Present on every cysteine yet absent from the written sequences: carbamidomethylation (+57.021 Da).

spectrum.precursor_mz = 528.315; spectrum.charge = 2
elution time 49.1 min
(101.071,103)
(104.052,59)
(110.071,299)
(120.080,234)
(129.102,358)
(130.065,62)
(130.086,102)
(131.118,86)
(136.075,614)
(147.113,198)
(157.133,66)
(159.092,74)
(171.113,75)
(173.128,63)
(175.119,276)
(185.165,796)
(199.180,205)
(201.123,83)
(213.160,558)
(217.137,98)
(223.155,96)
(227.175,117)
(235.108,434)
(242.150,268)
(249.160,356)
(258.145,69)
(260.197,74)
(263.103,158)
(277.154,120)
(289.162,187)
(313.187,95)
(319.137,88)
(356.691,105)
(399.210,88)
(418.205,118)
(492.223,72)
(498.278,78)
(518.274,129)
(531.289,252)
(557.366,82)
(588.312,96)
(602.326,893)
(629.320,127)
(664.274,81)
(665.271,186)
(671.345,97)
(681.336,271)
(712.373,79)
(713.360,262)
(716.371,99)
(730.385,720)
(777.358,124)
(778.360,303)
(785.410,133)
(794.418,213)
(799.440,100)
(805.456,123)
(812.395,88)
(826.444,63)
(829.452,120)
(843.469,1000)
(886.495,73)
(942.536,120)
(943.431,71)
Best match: LVIQALENR, very strong
Elemental formula: C46H82N14O14 | Calculated mass: 1054.6135 Da | Cleavages seen: 8 of 8 | From protein: NIF3-like protein 1 (NIF3L1, A0A6J2CR90) | Residues: 112-120 | Measured neutral mass: 1054.615 Da | Order taken from the database: none
Identified fragments: Q immonium at 101.071 | y1 at 175.119 | a2 at 185.165 | b2 at 213.160 | internal-IQ at 242.150 | y2 at 289.162 | internal-IQA at 313.187 | y6-H2O²⁺ at 356.691 | y3 at 418.205 | y4 at 531.289 | y5 at 602.326 | y6-H2O at 712.373 | y6-NH3 at 713.360 | y6 at 730.385 | y7-NH3 at 826.444 | y7 at 843.469 | y8 at 942.536

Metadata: The material is from Zalophus californianus. Experimental condition: material: cerebrospinal fluid; setting: stranded animals in rehabilitation, collected post-mortem. enzyme=trypsin. What were the spectra measured on? Orbitrap Fusion Lumos.